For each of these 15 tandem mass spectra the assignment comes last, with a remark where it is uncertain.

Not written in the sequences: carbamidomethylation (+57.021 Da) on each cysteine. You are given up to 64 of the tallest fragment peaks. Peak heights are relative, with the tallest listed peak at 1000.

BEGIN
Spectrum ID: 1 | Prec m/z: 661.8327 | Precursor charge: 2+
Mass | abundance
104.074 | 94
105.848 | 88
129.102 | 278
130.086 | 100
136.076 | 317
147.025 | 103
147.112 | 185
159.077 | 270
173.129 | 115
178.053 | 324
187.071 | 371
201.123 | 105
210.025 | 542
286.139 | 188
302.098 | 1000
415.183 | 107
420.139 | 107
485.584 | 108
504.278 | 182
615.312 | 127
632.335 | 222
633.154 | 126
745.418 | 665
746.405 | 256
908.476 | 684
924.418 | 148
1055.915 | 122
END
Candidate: DADLYIQSGNVK
Probability: 0.60
Alternative assignments: DADIYIQSGNVK (prob. 0.40)
Matched peaks (first sequence):
y1-H2O: 129.10
y1-NH3: 130.09
immonium Y: 136.08
y1: 147.11
a2: 159.08
b2: 187.07
b3: 302.10
b4: 415.18
y5: 504.28
y6-NH3: 615.31
y6: 632.34
y7: 745.42
y8: 908.48

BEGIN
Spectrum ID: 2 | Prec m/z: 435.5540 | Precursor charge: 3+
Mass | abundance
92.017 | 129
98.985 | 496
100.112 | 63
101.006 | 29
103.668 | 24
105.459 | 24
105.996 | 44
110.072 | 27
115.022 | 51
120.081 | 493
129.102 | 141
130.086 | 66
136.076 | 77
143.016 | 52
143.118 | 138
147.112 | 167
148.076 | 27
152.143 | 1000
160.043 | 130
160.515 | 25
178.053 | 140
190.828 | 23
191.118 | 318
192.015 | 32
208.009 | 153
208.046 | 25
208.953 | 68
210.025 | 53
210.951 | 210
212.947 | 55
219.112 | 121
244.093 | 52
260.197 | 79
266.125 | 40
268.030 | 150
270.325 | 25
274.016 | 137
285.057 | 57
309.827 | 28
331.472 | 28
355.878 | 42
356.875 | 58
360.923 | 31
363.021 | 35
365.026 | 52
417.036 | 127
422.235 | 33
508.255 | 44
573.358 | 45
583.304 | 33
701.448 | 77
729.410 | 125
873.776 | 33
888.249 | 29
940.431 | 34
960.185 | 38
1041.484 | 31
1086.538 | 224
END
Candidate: AFAGDNPDKELK
Probability: 0.99
Alternative assignments: n/a
Molecular formula: C57H89N15O20
Matched peaks:
immonium F: 120.08
y1-H2O: 129.10
y1-NH3: 130.09
y1: 147.11
a2: 191.12
b2: 219.11
AGD internal: 244.09
y2: 260.20
y7++: 422.24
y9++: 508.26
PDKEL internal: 583.30
y6: 729.41
y10: 1086.54

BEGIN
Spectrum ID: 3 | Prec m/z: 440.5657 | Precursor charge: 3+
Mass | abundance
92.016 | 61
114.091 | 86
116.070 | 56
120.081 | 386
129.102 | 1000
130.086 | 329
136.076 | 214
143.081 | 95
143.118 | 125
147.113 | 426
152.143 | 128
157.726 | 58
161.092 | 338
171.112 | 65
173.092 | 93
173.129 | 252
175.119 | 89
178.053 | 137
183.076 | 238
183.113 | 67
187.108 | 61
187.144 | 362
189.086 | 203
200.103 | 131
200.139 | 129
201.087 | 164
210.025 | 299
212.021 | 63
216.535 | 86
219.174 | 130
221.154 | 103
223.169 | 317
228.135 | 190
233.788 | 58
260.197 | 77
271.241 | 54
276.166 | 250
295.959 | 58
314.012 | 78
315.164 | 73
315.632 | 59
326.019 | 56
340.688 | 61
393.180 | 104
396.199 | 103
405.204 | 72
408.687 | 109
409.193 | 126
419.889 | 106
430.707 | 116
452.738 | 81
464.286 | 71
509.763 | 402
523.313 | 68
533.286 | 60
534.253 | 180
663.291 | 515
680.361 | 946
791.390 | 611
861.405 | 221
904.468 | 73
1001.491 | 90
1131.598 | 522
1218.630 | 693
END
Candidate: TSLNLKEEETR
Probability: 0.99
Alternative assignments: n/a
Molecular formula: C54H94N16O22
Matched peaks:
a2: 161.09
y1: 175.12
b2: 189.09
y2: 276.17
SLN internal: 315.16
y6++: 396.20
y3: 405.20
y7++: 452.74
y8++: 509.76
y4: 534.25
y5: 663.29
y6: 791.39
y7: 904.47
y8-NH3: 1001.49
y9: 1131.60
y10: 1218.63

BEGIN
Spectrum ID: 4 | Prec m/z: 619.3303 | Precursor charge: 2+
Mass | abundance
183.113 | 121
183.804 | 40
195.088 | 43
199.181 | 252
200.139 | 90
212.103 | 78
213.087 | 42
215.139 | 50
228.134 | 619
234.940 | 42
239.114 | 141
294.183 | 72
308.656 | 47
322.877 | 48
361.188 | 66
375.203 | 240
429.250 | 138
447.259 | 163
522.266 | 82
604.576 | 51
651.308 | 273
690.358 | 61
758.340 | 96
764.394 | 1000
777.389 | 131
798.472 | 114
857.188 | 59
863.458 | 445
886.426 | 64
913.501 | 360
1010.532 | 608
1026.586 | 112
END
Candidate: LNFVLENNFK
Probability: 0.99
Alternative assignments: n/a
Molecular formula: C58H88N14O16 | Protein's organism: Flavobacterium johnsoniae
Matched peaks:
a2: 200.14
b2: 228.13
y2: 294.18
NFV internal: 361.19
b3: 375.20
y4: 522.27
y5: 651.31
y6: 764.39
y7: 863.46
y8: 1010.53

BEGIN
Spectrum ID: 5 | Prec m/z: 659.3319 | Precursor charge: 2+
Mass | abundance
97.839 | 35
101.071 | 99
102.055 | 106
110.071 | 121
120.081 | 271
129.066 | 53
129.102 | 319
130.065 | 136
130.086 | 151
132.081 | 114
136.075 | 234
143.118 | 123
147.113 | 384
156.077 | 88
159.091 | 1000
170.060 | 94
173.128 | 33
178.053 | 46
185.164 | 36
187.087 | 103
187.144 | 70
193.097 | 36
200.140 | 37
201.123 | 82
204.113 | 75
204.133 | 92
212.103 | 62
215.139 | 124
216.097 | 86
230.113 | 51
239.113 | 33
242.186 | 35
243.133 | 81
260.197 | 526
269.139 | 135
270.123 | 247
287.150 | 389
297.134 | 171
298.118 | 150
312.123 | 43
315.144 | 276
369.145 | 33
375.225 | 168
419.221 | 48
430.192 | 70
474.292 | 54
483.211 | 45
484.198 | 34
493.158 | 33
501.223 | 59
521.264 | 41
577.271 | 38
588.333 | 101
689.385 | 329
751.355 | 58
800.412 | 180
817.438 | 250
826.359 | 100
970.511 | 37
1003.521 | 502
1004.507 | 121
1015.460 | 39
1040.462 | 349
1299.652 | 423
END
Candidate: QWWQTNVDIK
Probability: 0.99
Alternative assignments: n/a
Molecular formula: C61H88N16O17 | Protein's organism: Flavobacterium johnsoniae
Matched peaks:
a1: 101.07
y1-H2O: 129.10
y1-NH3: 130.09
y1: 147.11
immonium W: 159.09
QT-H2O internal: 212.10
TN internal: 216.10
QT internal: 230.11
y2-H2O: 242.19
y2: 260.20
a2: 287.15
b2-H2O: 297.13
b2-NH3: 298.12
b2: 315.14
y3: 375.23
TNVD internal: 430.19
y4: 474.29
b3-H2O: 483.21
b3-NH3: 484.20
b3: 501.22
y5: 588.33
y6: 689.39
y7-NH3: 800.41
y7: 817.44
b6-H2O: 826.36
y8: 1003.52
b8-H2O: 1040.46

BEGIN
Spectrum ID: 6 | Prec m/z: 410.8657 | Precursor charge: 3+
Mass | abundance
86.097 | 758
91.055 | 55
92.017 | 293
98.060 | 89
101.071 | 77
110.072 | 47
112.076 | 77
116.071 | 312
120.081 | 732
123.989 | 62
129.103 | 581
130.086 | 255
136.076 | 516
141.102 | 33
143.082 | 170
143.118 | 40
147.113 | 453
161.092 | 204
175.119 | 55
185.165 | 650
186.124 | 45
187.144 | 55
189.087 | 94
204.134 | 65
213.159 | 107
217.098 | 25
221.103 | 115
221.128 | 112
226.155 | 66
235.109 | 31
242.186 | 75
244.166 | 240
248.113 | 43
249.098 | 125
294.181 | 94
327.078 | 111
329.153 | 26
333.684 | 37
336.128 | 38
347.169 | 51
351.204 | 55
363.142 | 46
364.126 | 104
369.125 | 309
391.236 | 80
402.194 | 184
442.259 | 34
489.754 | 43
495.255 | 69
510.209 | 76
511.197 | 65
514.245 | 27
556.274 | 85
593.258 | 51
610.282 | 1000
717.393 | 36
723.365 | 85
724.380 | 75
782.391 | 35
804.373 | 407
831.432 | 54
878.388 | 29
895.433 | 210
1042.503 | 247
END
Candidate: STFNDM(+15.99)KFPK
Probability: 0.99
Alternative assignments: n/a
Molecular formula: C55H83N13O17S | Protein's organism: Flavobacterium johnsoniae
Matched peaks:
immonium F: 120.08
y1-H2O: 129.10
y1-NH3: 130.09
y1: 147.11
a2: 161.09
b2: 189.09
y2-H2O: 226.16
y2: 244.17
y5++: 333.68
y3: 391.24
y6-CH4SO: 717.39
y7-CH4SO: 831.43
y7: 895.43
y8: 1042.50

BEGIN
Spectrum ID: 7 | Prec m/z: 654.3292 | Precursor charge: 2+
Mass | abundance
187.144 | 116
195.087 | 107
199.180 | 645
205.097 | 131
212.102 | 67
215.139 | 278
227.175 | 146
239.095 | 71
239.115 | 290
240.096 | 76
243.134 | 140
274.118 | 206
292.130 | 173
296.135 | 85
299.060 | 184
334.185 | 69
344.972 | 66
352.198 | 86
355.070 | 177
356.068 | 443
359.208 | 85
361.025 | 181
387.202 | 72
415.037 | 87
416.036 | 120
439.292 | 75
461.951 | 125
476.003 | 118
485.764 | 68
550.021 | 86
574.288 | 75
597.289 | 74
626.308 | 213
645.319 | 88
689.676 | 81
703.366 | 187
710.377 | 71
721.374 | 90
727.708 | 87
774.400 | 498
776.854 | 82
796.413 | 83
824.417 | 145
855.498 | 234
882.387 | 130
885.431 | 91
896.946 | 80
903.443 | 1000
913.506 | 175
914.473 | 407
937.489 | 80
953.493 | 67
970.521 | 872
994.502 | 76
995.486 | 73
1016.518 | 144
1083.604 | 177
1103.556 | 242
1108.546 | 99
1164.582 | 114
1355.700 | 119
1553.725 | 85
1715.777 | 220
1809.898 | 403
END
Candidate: GFSIEADDVNLK
Probability: 0.90
Alternative assignments: n/a
Molecular formula: C57H90N14O21 | Protein's organism: Flavobacterium johnsoniae
Matched peaks:
b2: 205.10
b3-H2O: 274.12
b3: 292.13
b4-H2O: 387.20
prec-H2O++: 645.32
y6: 703.37
y7: 774.40
y8-H2O: 885.43
y8: 903.44
y9: 1016.52
y10: 1103.56

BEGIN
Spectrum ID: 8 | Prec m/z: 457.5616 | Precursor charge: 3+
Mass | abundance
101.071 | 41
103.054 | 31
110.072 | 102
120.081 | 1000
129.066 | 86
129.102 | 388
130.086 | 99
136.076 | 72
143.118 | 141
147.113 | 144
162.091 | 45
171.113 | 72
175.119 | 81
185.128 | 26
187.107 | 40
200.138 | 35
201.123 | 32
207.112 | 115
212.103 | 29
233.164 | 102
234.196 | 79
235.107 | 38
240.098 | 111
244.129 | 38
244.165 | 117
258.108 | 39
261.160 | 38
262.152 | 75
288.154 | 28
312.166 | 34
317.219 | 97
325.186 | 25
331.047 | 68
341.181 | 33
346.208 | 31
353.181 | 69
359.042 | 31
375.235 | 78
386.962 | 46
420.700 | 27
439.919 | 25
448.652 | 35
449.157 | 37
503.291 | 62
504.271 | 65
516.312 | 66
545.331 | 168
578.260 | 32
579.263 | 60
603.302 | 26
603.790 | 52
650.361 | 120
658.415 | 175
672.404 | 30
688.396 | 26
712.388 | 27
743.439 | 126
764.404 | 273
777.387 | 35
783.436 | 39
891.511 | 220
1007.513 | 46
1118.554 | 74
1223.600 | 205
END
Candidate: FSEDKNFQLSR
Probability: 0.99
Alternative assignments: n/a
Molecular formula: C60H91N17O20 | Protein's organism: Flavobacterium johnsoniae
Matched peaks:
immonium Q: 101.07
immonium F: 120.08
y1: 175.12
a2: 207.11
b2: 235.11
y2: 262.15
y3: 375.24
y4: 503.29
y8++: 504.27
y10-H2O++: 603.30
y10-NH3++: 603.79
y5: 650.36
y6: 764.40
y8: 1007.51
y9-H2O: 1118.55
y10: 1223.60

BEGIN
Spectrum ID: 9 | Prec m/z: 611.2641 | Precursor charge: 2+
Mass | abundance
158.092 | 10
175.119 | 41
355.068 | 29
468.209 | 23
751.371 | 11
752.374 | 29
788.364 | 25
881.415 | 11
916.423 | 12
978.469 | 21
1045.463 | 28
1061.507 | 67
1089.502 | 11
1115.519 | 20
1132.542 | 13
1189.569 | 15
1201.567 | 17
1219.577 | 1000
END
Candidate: YNCSNTFSTK
Probability: 0.60
Alternative assignments: n/a
Matched peaks: none made

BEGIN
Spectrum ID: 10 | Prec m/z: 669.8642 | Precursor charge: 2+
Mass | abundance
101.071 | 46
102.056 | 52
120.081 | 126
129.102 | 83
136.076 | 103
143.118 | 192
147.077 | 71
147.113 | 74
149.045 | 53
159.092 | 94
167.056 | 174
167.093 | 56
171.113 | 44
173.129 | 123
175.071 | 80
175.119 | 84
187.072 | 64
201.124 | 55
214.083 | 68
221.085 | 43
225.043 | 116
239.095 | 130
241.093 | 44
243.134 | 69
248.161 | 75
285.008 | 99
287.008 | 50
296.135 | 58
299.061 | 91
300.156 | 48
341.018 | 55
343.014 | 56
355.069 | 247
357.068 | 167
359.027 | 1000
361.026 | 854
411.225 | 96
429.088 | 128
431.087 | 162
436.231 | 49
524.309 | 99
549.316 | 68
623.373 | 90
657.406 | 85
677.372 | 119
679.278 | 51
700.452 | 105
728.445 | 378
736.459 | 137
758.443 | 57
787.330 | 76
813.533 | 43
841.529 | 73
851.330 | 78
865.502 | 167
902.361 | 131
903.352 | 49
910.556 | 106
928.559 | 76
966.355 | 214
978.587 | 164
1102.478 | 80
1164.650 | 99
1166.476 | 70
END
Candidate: SSGELELVLYTK
Probability: 0.99
Alternative assignments: n/a
Molecular formula: C60H99N13O21 | Protein's organism: Flavobacterium johnsoniae
Matched peaks:
immonium E: 102.06
y1-H2O: 129.10
immonium Y: 136.08
a2: 147.08
y1: 147.11
b2: 175.07
b3-H2O: 214.08
y2: 248.16
y3: 411.23
y4: 524.31
y5: 623.37
y6: 736.46
y7: 865.50
y8: 978.59
y10: 1164.65

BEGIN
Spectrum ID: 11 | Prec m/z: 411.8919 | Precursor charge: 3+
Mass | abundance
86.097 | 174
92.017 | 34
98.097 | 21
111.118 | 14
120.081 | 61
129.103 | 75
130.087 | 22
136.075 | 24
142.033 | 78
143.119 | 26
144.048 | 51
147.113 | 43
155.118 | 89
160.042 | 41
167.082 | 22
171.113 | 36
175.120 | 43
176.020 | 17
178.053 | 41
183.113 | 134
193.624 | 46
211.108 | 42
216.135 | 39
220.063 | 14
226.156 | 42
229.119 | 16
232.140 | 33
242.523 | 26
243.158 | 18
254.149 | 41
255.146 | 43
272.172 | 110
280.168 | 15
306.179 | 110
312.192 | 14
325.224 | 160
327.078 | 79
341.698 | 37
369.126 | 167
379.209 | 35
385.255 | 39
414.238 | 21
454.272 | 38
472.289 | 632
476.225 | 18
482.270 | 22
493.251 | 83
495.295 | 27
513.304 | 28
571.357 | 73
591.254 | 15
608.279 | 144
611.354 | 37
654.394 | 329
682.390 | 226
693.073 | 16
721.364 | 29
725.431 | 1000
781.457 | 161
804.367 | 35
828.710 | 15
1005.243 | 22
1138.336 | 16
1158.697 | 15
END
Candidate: SKTPVLDNFGR
Probability: 0.90
Alternative assignments: n/a
Molecular formula: C54H88N16O17
Matched peaks:
immonium L/I: 86.10
immonium F: 120.08
y1: 175.12
b2: 216.14
y2: 232.14
y3: 379.21
b4: 414.24
y4-NH3: 476.23
y4: 493.25
b5-H2O: 495.30
b5: 513.30
y5-NH3: 591.25
y5: 608.28
y6: 721.36

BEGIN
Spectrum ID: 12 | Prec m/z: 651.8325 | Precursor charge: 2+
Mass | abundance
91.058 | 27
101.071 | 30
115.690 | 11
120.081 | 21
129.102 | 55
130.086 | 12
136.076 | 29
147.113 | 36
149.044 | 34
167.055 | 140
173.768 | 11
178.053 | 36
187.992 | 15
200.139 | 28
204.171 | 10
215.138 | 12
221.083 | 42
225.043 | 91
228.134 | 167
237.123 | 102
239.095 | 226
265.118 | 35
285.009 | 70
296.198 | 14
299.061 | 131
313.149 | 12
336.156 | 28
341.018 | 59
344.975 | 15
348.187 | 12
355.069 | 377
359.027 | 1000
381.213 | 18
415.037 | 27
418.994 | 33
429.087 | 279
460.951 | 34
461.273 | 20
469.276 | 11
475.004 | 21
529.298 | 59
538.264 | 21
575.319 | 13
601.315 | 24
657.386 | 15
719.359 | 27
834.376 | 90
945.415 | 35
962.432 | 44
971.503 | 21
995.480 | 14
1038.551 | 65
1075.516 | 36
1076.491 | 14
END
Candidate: LNIQDEELNSK
Probability: 0.90
Alternative assignments: n/a
Molecular formula: C54H91N15O22 | Protein's organism: Flavobacterium johnsoniae
Matched peaks:
immonium Q: 101.07
y1-H2O: 129.10
y1-NH3: 130.09
y1: 147.11
a2: 200.14
b2: 228.13
y3: 348.19
y4: 461.27
b4: 469.28
y9++: 538.26
y6: 719.36
y7: 834.38
y8-NH3: 945.42
y8: 962.43
y9: 1075.52

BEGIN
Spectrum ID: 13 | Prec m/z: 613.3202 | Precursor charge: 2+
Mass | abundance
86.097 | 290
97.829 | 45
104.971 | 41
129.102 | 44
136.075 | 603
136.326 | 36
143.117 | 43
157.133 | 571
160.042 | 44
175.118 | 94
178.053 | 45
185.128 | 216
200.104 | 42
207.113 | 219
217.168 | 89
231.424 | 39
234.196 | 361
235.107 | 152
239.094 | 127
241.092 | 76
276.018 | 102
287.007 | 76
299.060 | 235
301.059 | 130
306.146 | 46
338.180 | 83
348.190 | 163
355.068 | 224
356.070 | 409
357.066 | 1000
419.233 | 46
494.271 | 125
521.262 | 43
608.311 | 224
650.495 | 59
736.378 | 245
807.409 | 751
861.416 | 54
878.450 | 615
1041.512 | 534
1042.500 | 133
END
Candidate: AIYAAQNGVYR
Probability: 0.99
Alternative assignments: n/a
Molecular formula: C55H84N16O16 | Protein's organism: Flavobacterium johnsoniae
Matched peaks:
immonium L/I: 86.10
immonium Y: 136.08
a2: 157.13
y1: 175.12
b2: 185.13
AQ internal: 200.10
YA-CO internal: 207.11
YA internal: 235.11
YAA internal: 306.15
y2: 338.18
b3: 348.19
b4: 419.23
y4: 494.27
y9++: 521.26
y5: 608.31
y6: 736.38
y7: 807.41
y8-NH3: 861.42
y8: 878.45
y9: 1041.51

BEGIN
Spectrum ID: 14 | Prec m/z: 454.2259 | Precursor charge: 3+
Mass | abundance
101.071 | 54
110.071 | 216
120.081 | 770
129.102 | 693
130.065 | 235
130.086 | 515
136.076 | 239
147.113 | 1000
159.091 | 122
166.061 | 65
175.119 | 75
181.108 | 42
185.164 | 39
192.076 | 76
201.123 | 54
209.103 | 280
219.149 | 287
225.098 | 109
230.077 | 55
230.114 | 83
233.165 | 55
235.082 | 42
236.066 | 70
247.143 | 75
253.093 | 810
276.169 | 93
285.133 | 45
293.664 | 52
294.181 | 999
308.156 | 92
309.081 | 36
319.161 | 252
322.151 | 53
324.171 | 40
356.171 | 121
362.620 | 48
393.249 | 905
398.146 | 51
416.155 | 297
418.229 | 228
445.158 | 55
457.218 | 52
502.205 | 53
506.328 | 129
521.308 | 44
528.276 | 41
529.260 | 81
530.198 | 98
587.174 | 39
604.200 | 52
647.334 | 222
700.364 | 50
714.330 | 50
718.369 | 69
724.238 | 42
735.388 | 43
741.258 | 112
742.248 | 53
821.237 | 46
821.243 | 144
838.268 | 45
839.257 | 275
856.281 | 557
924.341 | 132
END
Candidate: AHFTWATQVGDK
Probability: 0.99
Alternative assignments: n/a
Molecular formula: C62H89N17O18
Matched peaks:
immonium Q: 101.07
immonium H: 110.07
immonium F: 120.08
y1-H2O: 129.10
y1-NH3: 130.09
y1: 147.11
immonium W: 159.09
a2: 181.11
b2: 209.10
y3: 319.16
b5++: 322.15
y6++: 324.17
b3: 356.17
y4: 418.23
b4: 457.22
y5-H2O: 528.28
y5-NH3: 529.26
y6: 647.33
y7-H2O: 700.36
b6: 714.33
y7: 718.37

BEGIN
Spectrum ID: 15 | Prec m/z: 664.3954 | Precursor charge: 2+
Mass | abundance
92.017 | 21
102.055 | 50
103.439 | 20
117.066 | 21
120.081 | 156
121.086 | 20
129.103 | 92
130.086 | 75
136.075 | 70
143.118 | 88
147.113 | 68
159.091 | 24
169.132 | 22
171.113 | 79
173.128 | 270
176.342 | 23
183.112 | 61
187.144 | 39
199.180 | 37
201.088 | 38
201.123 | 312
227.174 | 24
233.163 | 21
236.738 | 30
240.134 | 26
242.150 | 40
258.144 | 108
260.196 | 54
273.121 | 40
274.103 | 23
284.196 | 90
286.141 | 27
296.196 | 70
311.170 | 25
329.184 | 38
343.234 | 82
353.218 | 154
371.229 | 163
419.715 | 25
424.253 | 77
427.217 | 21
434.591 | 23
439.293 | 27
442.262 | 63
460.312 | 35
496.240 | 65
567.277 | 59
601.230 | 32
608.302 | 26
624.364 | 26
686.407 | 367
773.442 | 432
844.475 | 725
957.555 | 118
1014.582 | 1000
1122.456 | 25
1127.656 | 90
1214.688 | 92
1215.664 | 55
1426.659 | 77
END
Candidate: ISIGLASPESILK
Probability: 0.99
Alternative assignments: n/a
Molecular formula: C60H106N14O19 | Protein's organism: Flavobacterium johnsoniae
Matched peaks:
immonium E: 102.06
y1-H2O: 129.10
y1-NH3: 130.09
IG-CO internal: 143.12
y1: 147.11
IG internal: 171.11
a2: 173.13
b2-H2O: 183.11
IL-CO internal: 199.18
b2: 201.12
IL internal: 227.17
SIG-H2O internal: 240.13
GLA internal: 242.15
SIG internal: 258.14
y2: 260.20
IGL internal: 284.20
b3-H2O: 296.20
GLAS internal: 329.18
a4: 343.23
b4-H2O: 353.22
b4: 371.23
PESI internal: 427.22
y4: 460.31
b7-H2O: 624.36
y6: 686.41
y7: 773.44
y8: 844.48
y9: 957.56
y10: 1014.58
y11: 1127.66
y12: 1214.69

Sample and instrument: The sample material stems from Flavobacterium johnsoniae. Digestion of the proteins employed trypsin. Acquisition instrument: Q Exactive Plus. The software merged each recognised isotope cluster into one peak at charge 1.